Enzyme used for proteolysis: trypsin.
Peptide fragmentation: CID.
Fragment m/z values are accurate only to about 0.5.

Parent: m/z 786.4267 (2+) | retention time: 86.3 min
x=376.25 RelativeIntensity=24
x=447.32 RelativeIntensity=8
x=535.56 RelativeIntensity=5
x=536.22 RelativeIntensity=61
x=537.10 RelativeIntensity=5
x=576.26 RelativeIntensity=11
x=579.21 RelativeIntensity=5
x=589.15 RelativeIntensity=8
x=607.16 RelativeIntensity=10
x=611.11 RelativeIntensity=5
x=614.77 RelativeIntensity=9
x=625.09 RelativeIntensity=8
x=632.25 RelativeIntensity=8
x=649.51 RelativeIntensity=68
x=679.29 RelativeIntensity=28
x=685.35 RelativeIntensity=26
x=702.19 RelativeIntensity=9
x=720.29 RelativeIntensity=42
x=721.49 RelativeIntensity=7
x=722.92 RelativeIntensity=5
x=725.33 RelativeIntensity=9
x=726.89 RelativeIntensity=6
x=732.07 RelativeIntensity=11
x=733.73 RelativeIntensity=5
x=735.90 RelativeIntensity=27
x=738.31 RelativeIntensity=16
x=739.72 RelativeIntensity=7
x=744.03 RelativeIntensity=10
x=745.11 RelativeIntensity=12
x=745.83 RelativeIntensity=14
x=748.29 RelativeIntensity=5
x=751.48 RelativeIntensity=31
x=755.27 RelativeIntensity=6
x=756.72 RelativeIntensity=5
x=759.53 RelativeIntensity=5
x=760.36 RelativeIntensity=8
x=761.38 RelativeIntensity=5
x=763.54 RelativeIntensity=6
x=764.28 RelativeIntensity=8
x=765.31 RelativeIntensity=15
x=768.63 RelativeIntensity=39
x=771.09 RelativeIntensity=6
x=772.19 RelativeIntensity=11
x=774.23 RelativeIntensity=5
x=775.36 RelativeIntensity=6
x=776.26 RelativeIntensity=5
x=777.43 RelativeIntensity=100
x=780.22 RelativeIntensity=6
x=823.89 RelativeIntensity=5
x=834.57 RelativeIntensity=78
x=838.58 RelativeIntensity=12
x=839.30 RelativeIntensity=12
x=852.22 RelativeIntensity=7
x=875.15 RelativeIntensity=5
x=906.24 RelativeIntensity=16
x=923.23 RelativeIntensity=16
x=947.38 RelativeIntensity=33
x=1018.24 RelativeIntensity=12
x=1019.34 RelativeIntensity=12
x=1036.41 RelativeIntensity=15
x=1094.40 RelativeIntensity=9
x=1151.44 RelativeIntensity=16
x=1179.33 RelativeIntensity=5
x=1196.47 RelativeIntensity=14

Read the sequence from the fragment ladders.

The 2+ precursor at m/z 786.4267 corresponds to a neutral mass of 1570.839 Da.

y ions: C-terminus first, starting mass water plus a proton (19.018):
y1 376.25: +357.23 = K(+229.16)
y2 536.22: +159.97 = C(+57.02)
y3 649.51: +113.29 = L/I
y4 720.29: +70.78 = A
y5 834.57: +114.28 = N
y6 947.38: +112.81 = L/I
y7 1094.40: +147.02 = F
y8 1151.44: +57.04 = G
End of the y ladder to MH+: 420.41 = an unassigned stretch

We read the b series from the N-terminus, starting from a proton (1.007):
b(n) 625.09: +624.08 = an unassigned stretch
b(n) 738.31: +113.22 = L/I
b(n) 852.22: +113.91 = N
b(n) 923.23: +71.01 = A
b(n) 1036.41: +113.18 = L/I
b(n) 1196.47: +160.06 = C(+57.02)
Whole peptide (MH+, less water) minus the last b ion: 357.37 = K(+229.16)

These singly charged ions give only part of the sequence: [gap 420.41]GFLNALC(+57.02)K(+229.16). Each L may be isoleucine.

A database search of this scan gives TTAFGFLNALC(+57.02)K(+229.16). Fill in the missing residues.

420.41 Da is TTAF, whose residues add up to 420.201.
Calculated mass 1570.838 Da; observed 1570.839 Da.

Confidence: 0.99
Labelled peaks:
376.25 y1
536.22 y2
649.51 y3
720.29 y4
834.57 y5
947.38 y6
1094.40 y7
1151.44 y8
576.26 y8^2
685.35 y10^2
735.90 y11^2
625.09 b6
738.31 b7
852.22 b8
923.23 b9
1036.41 b10
1196.47 b11
632.25 y3-17
702.19 y4-18
607.16 b6-18
906.24 b9-17
1019.34 b10-17
1179.33 b11-17
777.43 precursor-18^2
537.10 y2+i